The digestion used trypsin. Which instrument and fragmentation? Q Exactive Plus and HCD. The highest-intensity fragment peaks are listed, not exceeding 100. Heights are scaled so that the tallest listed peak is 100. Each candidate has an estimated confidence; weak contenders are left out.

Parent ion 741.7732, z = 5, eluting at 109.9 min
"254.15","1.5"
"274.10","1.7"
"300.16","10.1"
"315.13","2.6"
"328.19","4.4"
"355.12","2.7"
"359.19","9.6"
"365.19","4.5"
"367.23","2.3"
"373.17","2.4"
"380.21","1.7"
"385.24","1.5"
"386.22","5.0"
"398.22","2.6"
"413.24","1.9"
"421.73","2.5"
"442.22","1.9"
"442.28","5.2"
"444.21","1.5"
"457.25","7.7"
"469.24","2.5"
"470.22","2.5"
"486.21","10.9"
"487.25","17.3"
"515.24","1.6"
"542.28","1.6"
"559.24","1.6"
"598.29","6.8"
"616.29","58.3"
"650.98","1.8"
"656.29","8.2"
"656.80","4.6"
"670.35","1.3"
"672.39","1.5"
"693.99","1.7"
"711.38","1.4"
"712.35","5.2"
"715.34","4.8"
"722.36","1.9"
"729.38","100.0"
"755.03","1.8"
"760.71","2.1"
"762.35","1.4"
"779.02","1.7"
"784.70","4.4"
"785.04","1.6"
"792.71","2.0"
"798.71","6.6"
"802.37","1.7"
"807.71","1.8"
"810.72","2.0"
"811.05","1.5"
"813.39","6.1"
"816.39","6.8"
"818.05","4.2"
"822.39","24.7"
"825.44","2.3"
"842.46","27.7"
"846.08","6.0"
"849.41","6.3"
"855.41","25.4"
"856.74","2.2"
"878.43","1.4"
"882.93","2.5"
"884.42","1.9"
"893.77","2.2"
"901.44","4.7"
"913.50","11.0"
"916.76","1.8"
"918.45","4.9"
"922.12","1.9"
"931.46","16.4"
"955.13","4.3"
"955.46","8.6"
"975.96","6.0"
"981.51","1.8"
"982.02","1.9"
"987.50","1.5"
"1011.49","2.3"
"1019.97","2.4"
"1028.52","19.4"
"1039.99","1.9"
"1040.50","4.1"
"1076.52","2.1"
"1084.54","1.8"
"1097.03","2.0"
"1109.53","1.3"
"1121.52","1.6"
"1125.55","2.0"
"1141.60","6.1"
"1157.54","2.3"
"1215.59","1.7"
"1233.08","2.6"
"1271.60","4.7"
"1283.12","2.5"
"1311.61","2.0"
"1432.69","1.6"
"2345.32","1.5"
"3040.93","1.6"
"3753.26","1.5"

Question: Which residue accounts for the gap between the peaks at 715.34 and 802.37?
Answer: The gap comes to 87.03. The residue that fits is serine (S), residue mass 87.03.

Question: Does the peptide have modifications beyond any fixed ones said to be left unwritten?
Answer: No modification to report.

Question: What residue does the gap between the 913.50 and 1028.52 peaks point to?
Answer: It works out to 115.02, which fits aspartate (D) (residue mass 115.03).

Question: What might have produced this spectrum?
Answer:
#1 HLFTSESVSEGHPDKIADQISDAVLDAILEQDPK, 99%

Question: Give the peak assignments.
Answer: internal SEG at 274.10, internal IAD at 300.16, internal ADQ at 315.13, internal VLD at 328.19, y3 at 359.19, y6++ at 365.19, internal VSEG at 373.17, b3-H2O at 380.21, b3 at 398.22, internal LDAI at 413.24, y7++ at 421.73, b8-H2O++ at 442.22, internal DQIS at 444.21, y8++ at 457.25, y4-H2O at 469.24, b13+++ at 470.22, y4 at 487.25, y5-H2O at 598.29, y5 at 616.29, b18+++ at 650.98, b12++ at 656.29, y6-H2O at 711.38, y6-NH3 at 712.35, b6 at 715.34, y6 at 729.38, b14++ at 762.35, b22+++ at 798.71, b7 at 802.37, b23+++ at 822.39, y7-NH3 at 825.44, y7 at 842.46, b24+++ at 855.41, b16++ at 882.93, b8 at 901.44, y8 at 913.50, b17++ at 918.45, b26+++ at 931.46, b27+++ at 955.13, b27+++ 13C at 955.46, b18++ at 975.96, y9-NH3 at 1011.49, y9 at 1028.52, b19++ at 1039.99, b19++ 13C at 1040.50, y10 at 1141.60, b23++ at 1233.08, b12 at 1311.61